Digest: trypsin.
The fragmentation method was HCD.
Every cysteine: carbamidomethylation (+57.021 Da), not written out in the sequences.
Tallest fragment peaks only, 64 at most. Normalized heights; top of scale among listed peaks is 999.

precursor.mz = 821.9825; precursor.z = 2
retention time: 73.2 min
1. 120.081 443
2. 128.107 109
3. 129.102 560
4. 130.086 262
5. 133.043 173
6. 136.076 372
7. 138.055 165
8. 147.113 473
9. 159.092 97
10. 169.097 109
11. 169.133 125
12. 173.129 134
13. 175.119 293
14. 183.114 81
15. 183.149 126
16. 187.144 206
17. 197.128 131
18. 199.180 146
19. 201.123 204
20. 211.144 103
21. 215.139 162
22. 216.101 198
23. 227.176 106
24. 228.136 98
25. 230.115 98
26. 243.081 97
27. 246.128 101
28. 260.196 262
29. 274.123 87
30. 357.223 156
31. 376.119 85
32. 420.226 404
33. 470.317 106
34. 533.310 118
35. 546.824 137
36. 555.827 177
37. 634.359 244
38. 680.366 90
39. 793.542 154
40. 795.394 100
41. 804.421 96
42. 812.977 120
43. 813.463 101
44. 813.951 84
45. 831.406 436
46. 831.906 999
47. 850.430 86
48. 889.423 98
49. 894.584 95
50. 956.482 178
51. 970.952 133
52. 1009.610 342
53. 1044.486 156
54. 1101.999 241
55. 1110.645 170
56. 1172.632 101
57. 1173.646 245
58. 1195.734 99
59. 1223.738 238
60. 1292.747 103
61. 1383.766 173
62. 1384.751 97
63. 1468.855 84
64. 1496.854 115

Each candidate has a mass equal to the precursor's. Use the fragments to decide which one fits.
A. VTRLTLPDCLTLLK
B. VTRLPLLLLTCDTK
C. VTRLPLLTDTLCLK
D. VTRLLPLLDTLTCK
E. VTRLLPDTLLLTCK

Final answer: C, VTRLPLLTDTLCLK. Number of matched b and y ions: 8 for A, 8 for B, 18 for C, 8 for D and 8 for E.

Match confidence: 0.99
Annotated peaks: 129.102 = y1-18, 130.086 = y1-17, 133.043 = immonium C(cam), 147.113 = y1, 173.129 = a2, 183.114 = b2-18, 201.123 = b2, 260.196 = y2, 357.223 = b3, 420.226 = y3, 470.317 = b4, 533.310 = y4, 546.824 = b10-18^2+, 555.827 = b10^2+, 634.359 = y5, 793.542 = b7, 812.977 = parent-18^2+, 813.463 = parent-17^2+, 850.430 = y7, 894.584 = b8, 1009.610 = b9, 1110.645 = b10, 1173.646 = y10, 1195.734 = a11, 1223.738 = b11, 1383.766 = b12, 1468.855 = a13, 1496.854 = b13